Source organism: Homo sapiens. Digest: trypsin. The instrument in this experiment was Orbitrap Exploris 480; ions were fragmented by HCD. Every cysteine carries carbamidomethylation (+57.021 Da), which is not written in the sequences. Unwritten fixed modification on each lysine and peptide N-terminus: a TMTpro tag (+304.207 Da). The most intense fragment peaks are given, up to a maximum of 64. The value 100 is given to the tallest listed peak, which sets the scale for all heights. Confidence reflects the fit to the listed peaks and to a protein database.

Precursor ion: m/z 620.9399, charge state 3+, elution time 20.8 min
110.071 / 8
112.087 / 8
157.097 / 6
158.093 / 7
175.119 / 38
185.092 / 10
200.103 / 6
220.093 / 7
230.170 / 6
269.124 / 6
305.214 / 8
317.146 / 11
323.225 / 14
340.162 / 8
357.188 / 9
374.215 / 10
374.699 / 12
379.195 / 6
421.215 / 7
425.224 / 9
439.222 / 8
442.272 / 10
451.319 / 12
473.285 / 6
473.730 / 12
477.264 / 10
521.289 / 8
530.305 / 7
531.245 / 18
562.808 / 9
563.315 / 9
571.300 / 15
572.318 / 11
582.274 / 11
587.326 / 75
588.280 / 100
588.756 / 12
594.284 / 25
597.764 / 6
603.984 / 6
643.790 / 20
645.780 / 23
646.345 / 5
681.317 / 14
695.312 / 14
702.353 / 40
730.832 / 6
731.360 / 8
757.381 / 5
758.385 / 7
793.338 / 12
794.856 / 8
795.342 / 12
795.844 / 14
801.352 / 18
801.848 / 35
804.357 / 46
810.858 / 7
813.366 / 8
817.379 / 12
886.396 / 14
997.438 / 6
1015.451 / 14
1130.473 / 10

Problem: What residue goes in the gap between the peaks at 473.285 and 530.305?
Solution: The difference is 57.020, which corresponds to glycine (G), residue mass 57.021.

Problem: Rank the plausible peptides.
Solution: GDRDES(+79.97)DDGGVAQR
Conf.: near certain, 99%
Could also be: none found

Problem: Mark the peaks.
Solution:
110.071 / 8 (?)
112.087 / 8 (R-17 immonium)
157.097 / 6 (int. GV)
158.093 / 7 (y1-17)
175.119 / 38 (y1)
185.092 / 10 (?)
200.103 / 6 (int. AQ)
220.093 / 7 (?)
230.170 / 6 (?)
269.124 / 6 (?)
305.214 / 8 (tag ion)
317.146 / 11 (?)
323.225 / 14 (?)
340.162 / 8 (?)
357.188 / 9 (y3-17)
374.215 / 10 (y3)
374.699 / 12 (b4^2+)
379.195 / 6 (?)
421.215 / 7 (?)
425.224 / 9 (?)
439.222 / 8 (b5^2+)
442.272 / 10 (?)
451.319 / 12 (?)
473.285 / 6 (y4)
473.730 / 12 (b6-98^2+)
477.264 / 10 (b2)
521.289 / 8 (?)
530.305 / 7 (y5)
531.245 / 18 (b7-98^2+)
562.808 / 9 (?)
563.315 / 9 (?)
571.300 / 15 (?)
572.318 / 11 (?)
582.274 / 11 (?)
587.326 / 75 (y6)
588.280 / 100 (prec-98^3+)
588.756 / 12 (b8-98^2+)
594.284 / 25 (?)
597.764 / 6 (?)
603.984 / 6 (?)
643.790 / 20 (y12-98^2+)
645.780 / 23 (b10-98^2+)
646.345 / 5 (?)
681.317 / 14 (?)
695.312 / 14 (b11-98^2+)
702.353 / 40 (y7)
730.832 / 6 (b12-98^2+)
731.360 / 8 (b4-17)
757.381 / 5 (?)
758.385 / 7 (?)
793.338 / 12 (?)
794.856 / 8 (b13-98^2+)
795.342 / 12 (?)
795.844 / 14 (?)
801.352 / 18 (?)
801.848 / 35 (?)
804.357 / 46 (?)
810.858 / 7 (?)
813.366 / 8 (?)
817.379 / 12 (y8)
886.396 / 14 (y9-98)
997.438 / 6 (?)
1015.451 / 14 (y10-98)
1130.473 / 10 (y11-98)

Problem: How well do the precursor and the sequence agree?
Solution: Calculation gives m/z 620.9397, hence an error of +0.4 ppm.

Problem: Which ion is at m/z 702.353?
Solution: The ion y7 accounts for m/z 702.353: the last 7 residues (DGGVAQR), charge 1+.